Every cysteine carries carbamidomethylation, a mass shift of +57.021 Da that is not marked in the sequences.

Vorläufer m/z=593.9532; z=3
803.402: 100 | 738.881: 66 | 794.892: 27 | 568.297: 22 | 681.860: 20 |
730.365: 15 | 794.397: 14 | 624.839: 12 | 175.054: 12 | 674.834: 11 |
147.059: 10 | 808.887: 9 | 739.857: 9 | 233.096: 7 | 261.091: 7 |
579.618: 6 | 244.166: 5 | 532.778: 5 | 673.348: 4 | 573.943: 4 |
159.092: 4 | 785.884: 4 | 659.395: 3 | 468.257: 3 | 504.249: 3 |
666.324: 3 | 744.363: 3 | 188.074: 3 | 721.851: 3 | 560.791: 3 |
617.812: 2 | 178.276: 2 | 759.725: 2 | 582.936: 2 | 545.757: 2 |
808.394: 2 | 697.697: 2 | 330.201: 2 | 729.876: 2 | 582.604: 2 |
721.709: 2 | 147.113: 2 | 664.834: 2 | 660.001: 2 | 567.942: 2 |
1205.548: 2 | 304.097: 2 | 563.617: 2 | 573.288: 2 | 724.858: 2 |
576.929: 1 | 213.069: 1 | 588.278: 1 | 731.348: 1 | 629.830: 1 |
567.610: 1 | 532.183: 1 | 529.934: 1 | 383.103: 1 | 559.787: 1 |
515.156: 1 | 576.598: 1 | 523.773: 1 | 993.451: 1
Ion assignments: 147.11 = y1; 659.40 = y5; 330.20 = y5 2+; 468.26 = y7 2+; 532.78 = y8 2+; 568.30 = y9 2+; 624.84 = y10 2+; 681.86 = y11 2+; 738.88 = y12 2+; 803.40 = y13 2+; 175.05 = b1; 304.10 = b2; 532.18 = b4; 523.77 = y8-H2O 2+; 559.79 = y9-NH3 2+; 673.35 = y11-NH3 2+; 729.88 = y12-H2O 2+; 730.37 = y12-NH3 2+; 794.40 = y13-H2O 2+; 794.89 = y13-NH3 2+; 515.16 = b4-NH3; 147.06 = a1; 588.28 = p-NH3 3+
Top candidate: (+43.01)-MENNLAEFERRAEK [0.90]
Formula: C73H118N24O26S; Monoisotopic mass: 1778.8370 Da; Precursor mass error: +0.4 ppm; Explained intensity: 72%; Source protein: HAUS augmin-like complex subunit 8 (HAUS8, Q9BT25); Species: Homo sapiens; Precursor neutral mass: 1778.838 Da

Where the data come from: Organisms in this study: Homo sapiens and Mus musculus. The sample: genotype: JMJD5 catalytically dead mutant. Enzymatic digestion was performed using trypsin. Instrument: Orbitrap Fusion Lumos, HCD.